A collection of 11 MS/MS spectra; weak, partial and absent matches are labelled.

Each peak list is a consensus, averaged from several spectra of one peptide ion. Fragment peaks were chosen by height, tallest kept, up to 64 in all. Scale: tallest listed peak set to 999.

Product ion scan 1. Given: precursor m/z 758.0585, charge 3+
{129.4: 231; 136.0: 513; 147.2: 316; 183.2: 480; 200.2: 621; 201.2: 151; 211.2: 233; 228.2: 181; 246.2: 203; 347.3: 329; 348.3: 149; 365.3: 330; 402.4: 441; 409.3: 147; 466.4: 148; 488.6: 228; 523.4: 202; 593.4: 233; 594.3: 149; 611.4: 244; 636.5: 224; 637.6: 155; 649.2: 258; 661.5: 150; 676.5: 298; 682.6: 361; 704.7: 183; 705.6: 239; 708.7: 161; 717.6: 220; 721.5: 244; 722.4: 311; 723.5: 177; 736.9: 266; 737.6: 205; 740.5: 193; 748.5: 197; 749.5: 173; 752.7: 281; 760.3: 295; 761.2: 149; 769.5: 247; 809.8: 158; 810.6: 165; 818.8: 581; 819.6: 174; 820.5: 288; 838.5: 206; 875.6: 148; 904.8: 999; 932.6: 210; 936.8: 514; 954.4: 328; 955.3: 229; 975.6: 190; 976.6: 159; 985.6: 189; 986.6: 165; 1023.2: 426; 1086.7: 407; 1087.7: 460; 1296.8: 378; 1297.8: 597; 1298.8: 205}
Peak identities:
200.2: a2
1297.8: y11
818.8: b15^2+
136.0: immonium Y
183.2: b3^2+
1087.7: y9
1023.2: y18^2+
682.6: y18^3+
365.3: b3
347.3: b3-H2O
954.4: y17^2+
147.2: y1
722.4: b7-NH3
820.5: b8-H2O
649.2: y11^2+
721.5: b7-H2O
211.2: b2-NH3
593.4: b11^2+
488.6: b9^2+
932.6: b17^2+
838.5: b8
1298.8: y11 13C
246.2: y2
975.6: b9
228.2: b2
723.5: b7-NH3 13C
466.4: b4
409.3: y3
Peptide call: NIHTDGTVHPLTSYVIN(+0.98)YVK
Estimated confidence: very high, 98%
Mods: deamidation on N17
Cleavages seen: 10 of 19

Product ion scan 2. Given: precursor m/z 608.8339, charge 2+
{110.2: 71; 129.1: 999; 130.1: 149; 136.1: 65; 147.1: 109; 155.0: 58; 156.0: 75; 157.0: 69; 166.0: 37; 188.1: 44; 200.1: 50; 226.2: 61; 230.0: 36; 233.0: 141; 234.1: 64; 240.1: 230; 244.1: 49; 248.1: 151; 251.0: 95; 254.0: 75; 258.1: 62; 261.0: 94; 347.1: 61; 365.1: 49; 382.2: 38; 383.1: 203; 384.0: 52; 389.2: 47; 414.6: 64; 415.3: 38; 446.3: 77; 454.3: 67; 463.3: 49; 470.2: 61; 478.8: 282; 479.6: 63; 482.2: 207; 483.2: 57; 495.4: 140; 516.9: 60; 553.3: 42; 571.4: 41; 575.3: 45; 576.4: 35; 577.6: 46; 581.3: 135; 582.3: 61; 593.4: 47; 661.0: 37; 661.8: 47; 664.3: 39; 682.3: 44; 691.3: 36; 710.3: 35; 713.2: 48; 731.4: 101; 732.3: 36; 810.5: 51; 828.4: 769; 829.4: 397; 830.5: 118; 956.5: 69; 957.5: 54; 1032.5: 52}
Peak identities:
129.1: y1-H2O
828.4: y8
829.4: y8 13C
478.8: y9^2+
248.1: y2
233.0: a2
147.1: y1
731.4: y7
261.0: b2
446.3: y4
956.5: y9
347.1: y3
957.5: y9 13C
810.5: y8-H2O
389.2: b3
575.3: y5
732.3: y7 13C
230.0: y2-H2O
Peptide call: MEKPGVEVVTK
Estimated confidence: very high, 99%
Mods: none
Cleavages seen: 8 of 10

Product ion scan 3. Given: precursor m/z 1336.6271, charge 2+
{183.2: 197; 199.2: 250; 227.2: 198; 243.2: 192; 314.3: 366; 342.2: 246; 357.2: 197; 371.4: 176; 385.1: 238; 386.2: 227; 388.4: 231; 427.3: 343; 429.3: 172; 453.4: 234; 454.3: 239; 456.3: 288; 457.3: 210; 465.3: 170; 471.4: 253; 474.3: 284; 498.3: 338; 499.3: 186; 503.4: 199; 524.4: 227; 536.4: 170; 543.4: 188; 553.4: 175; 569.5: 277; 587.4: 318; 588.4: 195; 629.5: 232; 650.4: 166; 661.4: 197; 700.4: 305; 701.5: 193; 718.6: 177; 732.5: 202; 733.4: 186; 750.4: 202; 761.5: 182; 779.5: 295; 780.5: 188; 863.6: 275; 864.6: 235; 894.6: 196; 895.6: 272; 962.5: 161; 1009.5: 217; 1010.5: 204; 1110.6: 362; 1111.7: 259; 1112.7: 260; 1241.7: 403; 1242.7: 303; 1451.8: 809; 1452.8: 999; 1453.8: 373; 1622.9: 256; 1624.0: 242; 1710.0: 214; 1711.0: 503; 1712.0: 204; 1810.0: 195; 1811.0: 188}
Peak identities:
1451.8: y12
1711.0: y15
1241.7: y10
1110.6: y9
427.3: b4
498.3: b5
700.4: b7
1242.7: y10 13C
779.5: y6
863.6: b8
1111.7: y9 13C
199.2: a2
629.5: b6
388.4: y3
1009.5: y8
1712.0: y15 13C
503.4: y4
227.2: b2
894.6: y7
1810.0: y16
1811.0: y16 13C
780.5: y6 13C
761.5: y6-H2O
371.4: y3-NH3
650.4: y5
962.5: b9
Peptide call: LLEAAMAYVSGN(+0.98)PIMTDDEFDQLK
Estimated confidence: very high, 99%
Mods: deamidation on N12
Cleavages seen: 16 of 23

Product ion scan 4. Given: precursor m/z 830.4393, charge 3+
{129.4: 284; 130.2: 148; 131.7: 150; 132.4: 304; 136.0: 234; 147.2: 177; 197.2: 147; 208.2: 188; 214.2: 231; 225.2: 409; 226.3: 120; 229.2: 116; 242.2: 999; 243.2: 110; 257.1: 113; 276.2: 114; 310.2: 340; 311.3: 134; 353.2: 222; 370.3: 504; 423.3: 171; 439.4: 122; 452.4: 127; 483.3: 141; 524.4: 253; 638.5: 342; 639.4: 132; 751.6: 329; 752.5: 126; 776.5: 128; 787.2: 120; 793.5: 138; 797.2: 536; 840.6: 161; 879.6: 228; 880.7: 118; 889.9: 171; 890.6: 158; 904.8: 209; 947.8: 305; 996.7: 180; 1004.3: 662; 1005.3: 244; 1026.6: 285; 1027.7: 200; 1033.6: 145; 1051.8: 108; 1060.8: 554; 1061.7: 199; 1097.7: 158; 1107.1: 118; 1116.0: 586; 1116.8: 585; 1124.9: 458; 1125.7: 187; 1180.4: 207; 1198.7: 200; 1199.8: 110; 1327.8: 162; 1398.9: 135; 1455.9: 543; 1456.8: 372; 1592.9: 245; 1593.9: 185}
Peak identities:
242.2: b2
1004.3: y18^2+
1060.8: y19^2+
1455.9: y13
797.2: y14^2+
370.3: b3
1124.9: y20^2+
225.2: b2-NH3
1456.8: y13 13C
638.5: y5
310.2: y2
751.6: y6
947.8: y17^2+
1026.6: y8
524.4: y4
1592.9: y14
136.0: immonium Y
214.2: a2
879.6: y7
353.2: b3-NH3
1198.7: y10
1027.7: y8 13C
1593.9: y14 13C
147.2: y1
889.9: y16^2+
423.3: y3
1327.8: y11
1097.7: y9
483.3: b4
1398.9: y12
639.4: y5 13C
752.5: y6 13C
880.7: y7 13C
1199.8: y10 13C
1051.8: y19-H2O^2+
Peptide call: LQQIIDSVHGAETAFQLNTLYK
Estimated confidence: very high, 99%
Mods: none
Cleavages seen: 19 of 21

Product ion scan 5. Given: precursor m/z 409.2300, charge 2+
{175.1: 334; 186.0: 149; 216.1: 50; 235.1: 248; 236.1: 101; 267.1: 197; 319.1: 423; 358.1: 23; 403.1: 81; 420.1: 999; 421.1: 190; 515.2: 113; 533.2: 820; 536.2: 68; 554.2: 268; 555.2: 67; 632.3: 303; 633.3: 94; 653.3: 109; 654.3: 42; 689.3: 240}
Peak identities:
420.1: y4
533.2: y5
319.1: y3
175.1: y1
632.3: y6
689.3: y7
267.1: b3-H2O
421.1: y4 13C
186.0: b2
515.2: y5-H2O
633.3: y6 13C
403.1: y4-NH3
Peptide call: QGVLTSGR
Estimated confidence: very high, 99%
Mods: none
Cleavages seen: 6 of 7

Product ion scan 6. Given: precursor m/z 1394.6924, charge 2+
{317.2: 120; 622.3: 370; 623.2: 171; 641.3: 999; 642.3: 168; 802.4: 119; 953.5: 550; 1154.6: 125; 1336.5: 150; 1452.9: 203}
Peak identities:
953.5: y9
622.3: y6-H2O
1452.9: y14
623.2: y6-H2O 13C
1336.5: b11
317.2: y3
802.4: b7
Peptide call: NDEEDAKEELYSLVTVAEIPPEGLK
Estimated confidence: low, 60%

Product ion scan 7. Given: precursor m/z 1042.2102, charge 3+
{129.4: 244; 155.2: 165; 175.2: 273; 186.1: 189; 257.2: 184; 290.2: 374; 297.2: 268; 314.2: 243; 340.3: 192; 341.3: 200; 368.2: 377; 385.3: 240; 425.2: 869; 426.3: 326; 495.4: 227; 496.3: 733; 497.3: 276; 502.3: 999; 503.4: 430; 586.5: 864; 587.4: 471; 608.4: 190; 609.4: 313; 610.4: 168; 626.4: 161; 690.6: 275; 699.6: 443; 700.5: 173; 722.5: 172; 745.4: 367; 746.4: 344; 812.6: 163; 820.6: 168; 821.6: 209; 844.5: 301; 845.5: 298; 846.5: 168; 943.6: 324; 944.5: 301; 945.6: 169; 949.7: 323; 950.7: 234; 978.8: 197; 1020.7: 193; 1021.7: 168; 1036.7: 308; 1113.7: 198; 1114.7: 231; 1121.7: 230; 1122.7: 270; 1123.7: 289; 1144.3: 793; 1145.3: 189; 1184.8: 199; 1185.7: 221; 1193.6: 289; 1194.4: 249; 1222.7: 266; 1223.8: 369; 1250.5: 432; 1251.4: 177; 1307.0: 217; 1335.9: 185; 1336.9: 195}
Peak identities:
425.2: b6-NH3
586.5: y6
1144.3: y22^2+
496.3: b7-NH3
699.6: y7
1250.5: y24^2+
368.2: b5-NH3
426.3: b6-NH3 13C
949.7: y9
609.4: b8-NH3
1036.7: parent-H2O^3+
1193.6: y23^2+
497.3: b7-NH3 13C
297.2: b4-NH3
1222.7: y12
314.2: b4
385.3: b5
950.7: y9 13C
1121.7: y11
495.4: b7-H2O
1307.0: y25^2+
821.6: b10-NH3
1184.8: y23-H2O^2+
978.8: y19^2+
1336.9: y13 13C
1020.7: y10
608.4: b8-H2O
1335.9: y13
257.2: b3
700.5: y7 13C
820.6: b10-H2O
812.6: y8
626.4: b8
Peptide call: QAGGAGAILVSDESFGEQ(+0.98)ALTTAHILPATAVK
Estimated confidence: very high, 99%
Mods: deamidation on Q18
Cleavages seen: 16 of 31

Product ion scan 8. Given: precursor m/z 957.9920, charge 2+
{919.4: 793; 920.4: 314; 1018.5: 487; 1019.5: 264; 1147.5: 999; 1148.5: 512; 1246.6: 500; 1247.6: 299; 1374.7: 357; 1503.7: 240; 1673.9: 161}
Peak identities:
1147.5: y11
919.4: y9
1148.5: y11 13C
1246.6: y12
1018.5: y10
1374.7: y13
920.4: y9 13C
1247.6: y12 13C
1019.5: y10 13C
1503.7: y14
1673.9: y16
Peptide call: QLGLEQVEVLSASDEAAR
Estimated confidence: high, 90%
Mods: none
Cleavages seen: 7 of 17

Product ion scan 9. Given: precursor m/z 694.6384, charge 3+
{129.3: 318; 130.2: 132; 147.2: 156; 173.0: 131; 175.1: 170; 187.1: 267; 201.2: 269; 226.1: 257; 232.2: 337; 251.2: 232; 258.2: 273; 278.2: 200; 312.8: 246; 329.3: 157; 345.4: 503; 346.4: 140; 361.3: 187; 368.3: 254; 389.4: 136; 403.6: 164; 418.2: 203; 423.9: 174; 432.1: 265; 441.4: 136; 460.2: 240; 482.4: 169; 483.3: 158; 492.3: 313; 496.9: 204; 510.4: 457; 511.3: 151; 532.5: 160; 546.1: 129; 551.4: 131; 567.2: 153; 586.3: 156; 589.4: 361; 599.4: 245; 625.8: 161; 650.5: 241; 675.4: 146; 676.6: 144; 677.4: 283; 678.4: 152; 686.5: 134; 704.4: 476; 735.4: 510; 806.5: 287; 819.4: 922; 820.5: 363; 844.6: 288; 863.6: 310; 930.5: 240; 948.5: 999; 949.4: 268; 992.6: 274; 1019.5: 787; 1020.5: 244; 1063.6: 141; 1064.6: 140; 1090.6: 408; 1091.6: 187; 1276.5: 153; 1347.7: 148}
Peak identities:
948.5: y8
819.4: y7
1019.5: y9
735.4: b7
345.4: y3
704.4: y6
510.4: b5
1090.6: y10
820.5: y7 13C
589.4: y5
232.2: y2
492.3: b5-H2O
863.6: b9
806.5: b8
992.6: b10
949.4: y8 13C
368.3: b7^2+
1020.5: y9 13C
930.5: y8-H2O
460.2: y4
251.2: b2
496.9: b10^2+
1091.6: y10 13C
175.1: y1
482.4: a5
532.5: b11^2+
1276.5: y12
511.3: b5 13C
1347.7: y13
1063.6: b11
686.5: y6-H2O
546.1: y10^2+
Peptide call: LHDGSPQAGEAAEDDEDIGR
Estimated confidence: very high, 99%
Mods: none
Cleavages seen: 15 of 19

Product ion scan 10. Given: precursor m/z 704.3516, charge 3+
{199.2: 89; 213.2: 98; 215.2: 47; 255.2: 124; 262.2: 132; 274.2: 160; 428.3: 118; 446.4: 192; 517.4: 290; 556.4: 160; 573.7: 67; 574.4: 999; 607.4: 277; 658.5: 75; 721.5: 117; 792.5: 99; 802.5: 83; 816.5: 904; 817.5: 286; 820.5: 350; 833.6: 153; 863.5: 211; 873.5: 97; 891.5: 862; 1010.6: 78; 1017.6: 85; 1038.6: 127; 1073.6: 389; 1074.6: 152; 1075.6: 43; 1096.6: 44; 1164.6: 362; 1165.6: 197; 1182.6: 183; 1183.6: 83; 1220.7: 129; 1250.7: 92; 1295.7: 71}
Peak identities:
574.4: y6
816.5: y8
891.5: b8
1073.6: y11
1164.6: b11-H2O
820.5: b7
517.4: y5
817.5: y8 13C
863.5: a8
1165.6: b11-H2O 13C
446.4: b8^2+
1182.6: b11
556.4: b5
1074.6: y11 13C
262.2: y2
1220.7: y12
1038.6: b9
792.5: a7
873.5: b8-H2O
802.5: b7-H2O
1183.6: b11 13C
1010.6: a9
1295.7: b12
Peptide call: QREAATYAFGSILEGPSADK
Estimated confidence: high, 90%
Mods: none
Cleavages seen: 9 of 19

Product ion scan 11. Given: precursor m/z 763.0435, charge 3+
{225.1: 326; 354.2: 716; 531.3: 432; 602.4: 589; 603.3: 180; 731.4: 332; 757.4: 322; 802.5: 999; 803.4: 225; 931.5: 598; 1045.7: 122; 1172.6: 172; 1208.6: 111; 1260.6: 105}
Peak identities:
802.5: y7
354.2: b3-NH3
931.5: y8
602.4: y5
531.3: y4
731.4: y6
225.1: b2-NH3
757.4: parent-H2O^3+
803.4: y7 13C
603.3: y5 13C
1172.6: y10
Peptide call: QIEALETDKSQIEAEANNQR
Estimated confidence: high, 90%
Mods: none
Cleavages seen: 6 of 19

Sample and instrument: The sample analysed here came from Zea mays. Peptides were fragmented with HCD. Low-resolution MS/MS; allow 0.5 m/z on fragment masses.